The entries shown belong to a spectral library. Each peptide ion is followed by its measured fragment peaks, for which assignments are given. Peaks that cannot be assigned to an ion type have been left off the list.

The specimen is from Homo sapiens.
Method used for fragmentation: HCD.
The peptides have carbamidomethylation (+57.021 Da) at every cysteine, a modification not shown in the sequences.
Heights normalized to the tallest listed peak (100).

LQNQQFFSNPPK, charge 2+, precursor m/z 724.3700
120.082 12 imm. F
129.103 10 y1-H2O
130.087 7 y1-NH3
147.113 10 y1
225.125 19 b2-NH3
226.156 10 y2-H2O
242.151 31 b2
243.110 16 int(QN)
244.167 29 y2
323.208 9 y3-H2O
339.169 5 b3-NH3
341.220 100 y3
371.170 9 int(QNQ)
438.237 9 y4-NH3
455.262 8 y4
525.273 5 y5-NH3
542.296 16 y5
689.366 23 y6
836.434 24 y7
947.466 9 y8-NH3
964.491 7 y8
1206.596 11 y10
Confidence: confident